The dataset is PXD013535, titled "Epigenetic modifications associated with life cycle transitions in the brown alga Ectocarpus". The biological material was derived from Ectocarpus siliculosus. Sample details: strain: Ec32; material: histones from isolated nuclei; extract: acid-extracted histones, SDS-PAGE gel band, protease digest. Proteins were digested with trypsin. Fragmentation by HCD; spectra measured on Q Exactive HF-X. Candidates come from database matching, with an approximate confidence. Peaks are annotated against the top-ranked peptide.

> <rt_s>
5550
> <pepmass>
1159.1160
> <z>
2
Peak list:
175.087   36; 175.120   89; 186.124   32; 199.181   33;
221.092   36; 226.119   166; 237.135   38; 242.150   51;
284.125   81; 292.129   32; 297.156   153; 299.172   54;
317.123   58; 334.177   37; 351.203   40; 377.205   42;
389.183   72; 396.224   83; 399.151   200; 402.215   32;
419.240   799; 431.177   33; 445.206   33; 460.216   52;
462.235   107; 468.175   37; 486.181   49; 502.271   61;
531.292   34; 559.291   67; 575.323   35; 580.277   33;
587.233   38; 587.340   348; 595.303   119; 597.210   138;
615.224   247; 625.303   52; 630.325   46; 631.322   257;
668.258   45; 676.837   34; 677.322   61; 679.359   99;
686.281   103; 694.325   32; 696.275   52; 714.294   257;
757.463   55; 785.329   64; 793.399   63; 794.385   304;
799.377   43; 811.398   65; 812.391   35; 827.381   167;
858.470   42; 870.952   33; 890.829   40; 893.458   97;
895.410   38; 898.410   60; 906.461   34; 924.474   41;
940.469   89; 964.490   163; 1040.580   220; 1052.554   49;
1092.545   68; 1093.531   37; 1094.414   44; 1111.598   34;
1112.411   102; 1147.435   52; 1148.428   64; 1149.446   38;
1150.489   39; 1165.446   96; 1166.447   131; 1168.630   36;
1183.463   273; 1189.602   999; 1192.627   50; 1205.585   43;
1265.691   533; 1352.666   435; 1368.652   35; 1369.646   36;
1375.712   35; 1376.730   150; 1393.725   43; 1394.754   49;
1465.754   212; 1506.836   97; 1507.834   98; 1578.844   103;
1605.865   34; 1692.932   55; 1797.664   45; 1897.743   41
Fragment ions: 377.205: y3 +TEK, 587.340: y5 +PL, 1040.580: y9, 1168.630: y11 +GA, 1265.691: y12 +P, 1506.836: y14 +IQ, 1692.932: y16 +SV, 221.092: b2 +YG, 334.177: b3 +L, 462.235: b4 +Q, 625.303: b5 +Y, 811.398: b7 +SV, 924.474: b8 +I, 1052.554: b9 +Q, 1376.730: y13-NH3, 445.206: b4-NH3, 694.325: b6-H2O, 793.399: b7-H2O, 1189.602: b11-NH3, 226.119: internal PGA, 299.172: internal GLQ, 396.224: internal IQPG, 1507.834: y14 isotope
Leading candidate: YGLQYSVIQPGAPWGLPLTEK, 99%
Modifications: none
Mass error: +0.9 ppm
Protein's organism: Ectocarpus siliculosus